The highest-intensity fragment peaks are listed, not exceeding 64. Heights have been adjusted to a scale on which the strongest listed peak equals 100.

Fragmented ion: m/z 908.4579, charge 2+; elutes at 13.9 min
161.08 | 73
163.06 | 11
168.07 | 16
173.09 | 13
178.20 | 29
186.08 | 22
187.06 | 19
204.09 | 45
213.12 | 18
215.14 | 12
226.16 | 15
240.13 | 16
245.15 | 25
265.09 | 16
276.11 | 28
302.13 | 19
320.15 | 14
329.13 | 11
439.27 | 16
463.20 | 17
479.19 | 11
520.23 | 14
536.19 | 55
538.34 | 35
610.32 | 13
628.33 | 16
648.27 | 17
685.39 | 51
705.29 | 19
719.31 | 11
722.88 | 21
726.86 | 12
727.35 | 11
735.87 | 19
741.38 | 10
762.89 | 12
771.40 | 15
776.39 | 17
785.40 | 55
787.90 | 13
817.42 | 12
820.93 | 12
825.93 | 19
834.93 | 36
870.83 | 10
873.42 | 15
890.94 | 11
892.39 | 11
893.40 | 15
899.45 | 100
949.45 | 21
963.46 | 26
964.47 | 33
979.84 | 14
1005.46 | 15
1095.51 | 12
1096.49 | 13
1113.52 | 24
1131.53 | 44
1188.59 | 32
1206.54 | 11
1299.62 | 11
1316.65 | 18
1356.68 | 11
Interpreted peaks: 899.45 precursor-H2O++ | 785.40 b15++ | 685.39 y6 | 1131.53 b11 | 834.93 b16++ | 538.34 int PKNVV | 1188.59 y12 | 1113.52 b11-H2O | 722.88 y14++ | 735.87 b14++ | 825.93 b16-H2O++ | 1316.65 y13 | 776.39 b15-H2O++ | 628.33 b5 | 439.27 int PKNV | 610.32 b5-H2O | 215.14 a2 | 726.86 b14-H2O++ | 1299.62 y13-NH3 | 1356.68 b13 | 727.35 b14-NH3++
Candidate sequences:
  EIEKQGSSNGTPKNVVE (confidence 99%)
Elemental formula: C75H126N22O30
Precursor mass error: +0.1 ppm
Matched intensity: 41%
Backbone bonds with an ion: 8 of 16
Protein match: Peptidyl-prolyl cis-trans isomerase (LOC112286378, A0A7I4FBW4)
Location: 179-195
Organism: Physcomitrium patens
Neutral mass: 1814.901 Da
Stretches of unproven order: E1-E3, G6-T11, P12-K13

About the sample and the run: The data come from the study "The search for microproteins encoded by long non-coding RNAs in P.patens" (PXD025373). This one is from Physcomitrium patens. Peptidomic mass spectrometry of the moss Physcomitrella patens was used to validate translation of small open reading frames predicted in long non-coding RNAs. Recorded for this sample: material: gametophore; extract: endogenous peptides. These peptides were analyzed without prior protease digestion. Which instrument and fragmentation? Q Exactive HF and HCD.